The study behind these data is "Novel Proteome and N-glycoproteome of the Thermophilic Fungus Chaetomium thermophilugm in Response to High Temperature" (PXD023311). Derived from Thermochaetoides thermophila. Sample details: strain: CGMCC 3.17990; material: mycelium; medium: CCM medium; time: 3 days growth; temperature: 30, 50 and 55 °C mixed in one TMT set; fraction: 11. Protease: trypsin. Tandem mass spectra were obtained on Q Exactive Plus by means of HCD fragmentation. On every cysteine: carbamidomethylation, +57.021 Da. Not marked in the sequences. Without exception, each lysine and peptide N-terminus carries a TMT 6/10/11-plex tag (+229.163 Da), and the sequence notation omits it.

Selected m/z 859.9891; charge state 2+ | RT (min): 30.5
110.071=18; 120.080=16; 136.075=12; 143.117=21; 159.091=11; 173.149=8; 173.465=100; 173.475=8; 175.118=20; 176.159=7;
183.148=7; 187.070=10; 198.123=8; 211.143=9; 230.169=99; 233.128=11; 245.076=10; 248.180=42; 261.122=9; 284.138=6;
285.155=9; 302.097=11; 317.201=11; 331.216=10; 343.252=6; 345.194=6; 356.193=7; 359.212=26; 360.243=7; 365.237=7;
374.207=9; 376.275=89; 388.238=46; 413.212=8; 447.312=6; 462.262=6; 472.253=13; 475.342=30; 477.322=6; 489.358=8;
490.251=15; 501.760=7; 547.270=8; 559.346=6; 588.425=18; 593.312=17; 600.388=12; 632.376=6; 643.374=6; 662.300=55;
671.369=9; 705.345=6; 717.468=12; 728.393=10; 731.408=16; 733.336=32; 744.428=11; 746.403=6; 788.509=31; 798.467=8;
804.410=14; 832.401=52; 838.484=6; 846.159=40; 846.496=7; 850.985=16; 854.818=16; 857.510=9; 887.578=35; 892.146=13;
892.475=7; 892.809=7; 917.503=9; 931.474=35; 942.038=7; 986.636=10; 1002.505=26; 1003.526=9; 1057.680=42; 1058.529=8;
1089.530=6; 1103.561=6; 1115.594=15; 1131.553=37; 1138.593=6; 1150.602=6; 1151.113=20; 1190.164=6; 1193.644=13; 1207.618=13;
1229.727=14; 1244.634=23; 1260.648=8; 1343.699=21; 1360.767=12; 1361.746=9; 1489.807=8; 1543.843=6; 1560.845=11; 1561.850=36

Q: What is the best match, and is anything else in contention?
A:
#1 EMGDAVVAELVK | very strong

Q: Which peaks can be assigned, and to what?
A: [(230.169, "tag ion"), (331.216, "a(1)"), (359.212, "b(1)"), (376.275, "y(1)"), (462.262, "a(2)"), (475.342, "y(2)"), (490.251, "b(2)"), (547.270, "b(3)"), (588.425, "y(3)"), (662.300, "b(4)"), (705.345, "a(5)"), (717.468, "y(4)"), (733.336, "b(5)"), (788.509, "y(5)"), (804.410, "a(6)"), (832.401, "b(6)"), (850.985, "parent-H2O^2"), (887.578, "y(6)"), (931.474, "b(7)"), (986.636, "y(7)"), (1002.505, "b(8)"), (1057.680, "y(8)"), (1103.561, "a(9)"), (1131.553, "b(9)"), (1229.727, "y(10)"), (1244.634, "b(10)"), (1343.699, "b(11)"), (1360.767, "y(11)")]

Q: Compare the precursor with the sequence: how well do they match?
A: The calculated m/z is 859.9918, so the error is -3.1 ppm.